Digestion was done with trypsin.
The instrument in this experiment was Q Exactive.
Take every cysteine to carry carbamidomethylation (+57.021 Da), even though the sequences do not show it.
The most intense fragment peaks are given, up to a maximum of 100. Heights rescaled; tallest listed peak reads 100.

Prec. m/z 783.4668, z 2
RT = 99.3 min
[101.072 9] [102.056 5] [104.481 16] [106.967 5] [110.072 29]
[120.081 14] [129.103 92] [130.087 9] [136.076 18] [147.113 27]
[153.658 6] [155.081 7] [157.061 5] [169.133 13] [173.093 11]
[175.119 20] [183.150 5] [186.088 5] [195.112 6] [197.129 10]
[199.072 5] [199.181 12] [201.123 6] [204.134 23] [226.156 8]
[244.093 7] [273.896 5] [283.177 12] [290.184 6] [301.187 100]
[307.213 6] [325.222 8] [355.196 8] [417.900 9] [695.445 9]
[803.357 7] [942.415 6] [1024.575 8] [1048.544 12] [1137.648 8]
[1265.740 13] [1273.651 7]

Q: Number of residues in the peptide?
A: Number of residues: 15.

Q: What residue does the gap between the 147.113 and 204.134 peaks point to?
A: A gap of 57.021 fits glycine (G), residue mass 57.021.

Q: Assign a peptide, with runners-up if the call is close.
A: KPVGTLVVDDLKPGK
Estimated confidence: very high

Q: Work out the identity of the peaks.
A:
ion	m/z
y1-H2O	129.103
y1-NH3	130.087
y1	147.113
y2	204.134
b2	226.156
y3-H2O	283.177
y3	301.187
b3-H2O	307.213
b3	325.222
PVGT internal	355.196
b7	695.445
b10	1024.575
b11	1137.648
b12	1265.740

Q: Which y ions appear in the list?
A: y1, y2 and y3.

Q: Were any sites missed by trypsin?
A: Missed sites: 0.

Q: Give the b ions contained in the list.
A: b2, b3, b7, b10, b11 and b12.

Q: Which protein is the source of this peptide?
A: ferredoxin--NADP(+) reductase (L490_2761, A0ABR4RJ01), residues 94 to 108.